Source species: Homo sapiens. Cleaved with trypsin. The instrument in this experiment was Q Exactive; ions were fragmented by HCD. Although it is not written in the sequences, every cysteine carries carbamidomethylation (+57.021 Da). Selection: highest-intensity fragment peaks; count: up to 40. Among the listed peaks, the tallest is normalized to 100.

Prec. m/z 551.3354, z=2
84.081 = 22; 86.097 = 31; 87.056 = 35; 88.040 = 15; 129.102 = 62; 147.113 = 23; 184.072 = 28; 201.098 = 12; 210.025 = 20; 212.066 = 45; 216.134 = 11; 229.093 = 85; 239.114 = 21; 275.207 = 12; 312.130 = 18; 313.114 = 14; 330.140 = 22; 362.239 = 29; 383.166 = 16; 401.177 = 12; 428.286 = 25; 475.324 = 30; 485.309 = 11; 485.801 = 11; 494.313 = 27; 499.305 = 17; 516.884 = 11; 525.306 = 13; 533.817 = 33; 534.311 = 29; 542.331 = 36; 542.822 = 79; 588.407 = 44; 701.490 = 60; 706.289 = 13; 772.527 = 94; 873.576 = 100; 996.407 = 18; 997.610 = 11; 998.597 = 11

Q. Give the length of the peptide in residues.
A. It has 10 residues.

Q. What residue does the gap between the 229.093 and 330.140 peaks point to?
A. Here the gap is 101.047, a match for threonine (T) with its residue mass of 101.048.

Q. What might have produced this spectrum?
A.
1. NNTALLLSKK	99%

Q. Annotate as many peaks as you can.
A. 873.576 y8, 772.527 y7, 229.093 b2, 542.822 precursor-NH3++, 129.102 y1-H2O, 701.490 y6, 212.066 b2-NH3, 588.407 y5, 542.331 precursor-H2O++, 87.056 a1, 86.097 Imm-L/I, 475.324 y4, 362.239 y3, 494.313 y9++, 428.286 y8-H2O++, 147.113 y1, 84.081 Imm-K-NH3, 330.140 b3, 312.130 b3-H2O, 383.166 b4-H2O, 313.114 b3-NH3, 401.177 b4, 275.207 y2, 201.098 a2, 485.309 y9-H2O++, 216.134 int. SK, 485.801 y9-NH3++

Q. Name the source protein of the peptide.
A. Transcription intermediary factor 1-beta (TRIM28, Q13263), residues 357 to 366.